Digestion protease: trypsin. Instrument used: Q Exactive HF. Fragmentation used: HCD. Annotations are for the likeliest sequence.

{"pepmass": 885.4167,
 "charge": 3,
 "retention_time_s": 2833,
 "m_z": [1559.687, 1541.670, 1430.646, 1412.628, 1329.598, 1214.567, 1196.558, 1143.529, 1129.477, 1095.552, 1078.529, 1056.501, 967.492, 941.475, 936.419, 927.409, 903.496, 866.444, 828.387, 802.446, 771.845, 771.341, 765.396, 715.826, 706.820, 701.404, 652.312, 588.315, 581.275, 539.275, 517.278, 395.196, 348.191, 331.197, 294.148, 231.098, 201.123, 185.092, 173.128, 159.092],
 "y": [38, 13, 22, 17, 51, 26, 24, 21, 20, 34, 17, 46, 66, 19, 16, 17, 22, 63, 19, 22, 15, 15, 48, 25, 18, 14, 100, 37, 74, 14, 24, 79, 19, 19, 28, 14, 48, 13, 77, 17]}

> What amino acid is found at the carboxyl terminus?
K = lysine.

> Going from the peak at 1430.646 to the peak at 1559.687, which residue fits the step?
The step is 129.041; glutamate (E) has residue mass 129.043 and matches it.

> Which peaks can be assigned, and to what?
y5 = 652.31 | y3 = 395.20 | a2 = 173.13 | y4 = 581.28 | y8 = 967.49 | y7 = 866.44 | b12 = 1329.60 | y6 = 765.40 | b2 = 201.12 | b9 = 1056.50 | b14 = 1559.69 | y5-CH4SO = 588.32 | y9 = 1095.55 | y2 = 294.15 | b11 = 1214.57 | b13++ = 715.83 | y4-CH4SO = 517.28 | b11-H2O = 1196.56 | y8-CH4SO = 903.50 | y7-CH4SO = 802.45 | b13 = 1430.65 | b10 = 1143.53 | y3-CH4SO = 331.20 | b3 = 348.19 | b8 = 941.48 | b7 = 828.39 | b13-H2O++ = 706.82 | immonium W = 159.09 | y9-NH3 = 1078.53 | b13-H2O = 1412.63 | b17-H2O++ = 936.42 | b14-H2O++ isotope = 771.85 | b14-H2O++ = 771.34 | y9-H2O++ = 539.28 | internal TE = 231.10 | b14-H2O = 1541.67

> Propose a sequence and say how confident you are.
TVFVEHDLDSADTEQTTIAWTM[Oxidation]K [almost certain]

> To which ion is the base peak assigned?
The peak at m/z 652.312 is y5: the last 5 residues (AWTMK), charge 1+.

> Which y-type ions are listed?
y2, y3, y4, y5, y6, y7, y8 and y9.